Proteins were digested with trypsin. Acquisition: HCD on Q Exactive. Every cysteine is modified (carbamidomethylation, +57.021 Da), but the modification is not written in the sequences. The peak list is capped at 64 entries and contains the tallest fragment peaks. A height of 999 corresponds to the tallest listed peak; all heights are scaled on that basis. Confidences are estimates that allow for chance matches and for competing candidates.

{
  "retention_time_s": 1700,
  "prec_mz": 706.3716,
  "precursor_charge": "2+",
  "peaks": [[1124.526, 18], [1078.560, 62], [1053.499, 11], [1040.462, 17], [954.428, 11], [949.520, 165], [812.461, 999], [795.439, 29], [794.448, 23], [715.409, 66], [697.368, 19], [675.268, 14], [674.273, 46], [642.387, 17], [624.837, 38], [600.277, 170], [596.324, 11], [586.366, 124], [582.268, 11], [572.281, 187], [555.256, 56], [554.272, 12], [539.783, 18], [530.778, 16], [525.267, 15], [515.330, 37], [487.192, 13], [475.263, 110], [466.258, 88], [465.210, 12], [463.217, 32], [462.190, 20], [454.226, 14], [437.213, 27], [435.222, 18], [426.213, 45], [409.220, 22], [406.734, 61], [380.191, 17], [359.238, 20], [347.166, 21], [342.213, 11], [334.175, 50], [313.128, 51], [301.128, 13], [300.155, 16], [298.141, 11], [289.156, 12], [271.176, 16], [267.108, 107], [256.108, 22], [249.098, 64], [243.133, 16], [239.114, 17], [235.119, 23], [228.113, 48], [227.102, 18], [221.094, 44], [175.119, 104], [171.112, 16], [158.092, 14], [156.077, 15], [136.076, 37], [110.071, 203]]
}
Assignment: YGIEHPEAGVALR
Est. probability: 0.99
Elemental formula: C63H98N18O19
Mass error: +2.2 ppm
Matched intensity: 87%
Measured neutral mass: 1410.729 Da
Fragment assignments:
imm. H	110.071
imm. Y	136.076
y1-NH3	158.092
int(GI)	171.112
y1	175.119
b2	221.094
int(PE)	227.102
int(HP)	235.119
int(EH-CO)	239.114
int(IE)	243.133
int(EH-H2O)	249.098
int(EH)	267.108
y2-NH3	271.176
int(PEA)	298.141
int(GIE)	300.155
b3	334.175
y3-NH3	342.213
y3	359.238
int(IEH)	380.191
y8++	406.734
a4	435.222
int(GIEH)	437.213
int(PEAGV)	454.226
b4	463.217
y9-H2O++	466.258
y9++	475.263
y5	515.330
int(PEAGVA)	525.267
y10-H2O++	530.778
y10++	539.783
a5	572.281
b5-H2O	582.268
y6	586.366
y11++	596.324
b5	600.277
y12++	624.837
precursor-H2O++	697.368
y7	715.409
y8-H2O	794.448
y8-NH3	795.439
y8	812.461
y9	949.520
b9	954.428
b10	1053.499
y10	1078.560
b11	1124.526